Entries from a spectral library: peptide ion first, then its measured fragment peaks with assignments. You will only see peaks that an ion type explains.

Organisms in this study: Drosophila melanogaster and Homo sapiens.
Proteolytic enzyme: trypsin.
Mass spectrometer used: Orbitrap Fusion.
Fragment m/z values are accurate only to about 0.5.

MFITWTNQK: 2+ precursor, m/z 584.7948
120.2	13	imm(F)
129.2	9	y1-H2O
147.2	5	y1
159.2	6	imm(W)
251.2	100	a2
257.2	3	y2-H2O
258.2	7	y2-NH3
261.2	4	b2-H2O
275.2	6	y2
279.2	54	b2
372.2	7	y3-NH3
389.2	17	y3
390.2	3	y3 isotope
392.2	6	b3
472.2	3	y4-H2O
473.2	6	y4-NH3
475.2	3	b4-H2O
490.2	26	y4
491.2	4	y4 isotope
493.2	2	b4
658.3	2	y5-H2O
659.3	4	y5-NH3
676.3	28	y5
677.2	9	y5 isotope
759.3	4	y6-H2O
760.3	5	y6-NH3
777.3	56	y6
778.2	20	y6 isotope
872.4	3	y7-H2O
873.3	4	y7-NH3
874.2	2	y7-NH3 isotope
890.3	45	y7
891.4	19	y7 isotope
1037.4	12	y8
1038.4	6	y8 isotope
Posterior probability: 99%

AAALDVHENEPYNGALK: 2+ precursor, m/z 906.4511
129.1	100	y1-H2O
147.0	44	y1
214.1	41	b3
260.1	29	y2
299.1	19	a4
371.1	18	y4-NH3
388.2	24	y4
442.1	24	b5
526.1	81	b10++
636.4	71	y11++
650.3	25	a7
678.4	36	b7
762.3	46	y7
763.3	24	y7 isotope
807.3	27	b8
1005.3	29	y9
1050.4	30	b10
1051.4	19	b10 isotope
Posterior probability: 99%

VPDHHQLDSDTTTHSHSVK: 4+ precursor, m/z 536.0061
110.2	48	imm(H)
147.1	86	y1
347.8	53	y6++
357.8	56	b6++
531.5	60	precursor-H2O++++
557.1	100	y5 or y10++
610.6	95	y16+++
657.9	66	y12++
694.3	58	y6
714.2	68	b6 or y13++
847.3	61	y15++
Posterior probability: 99%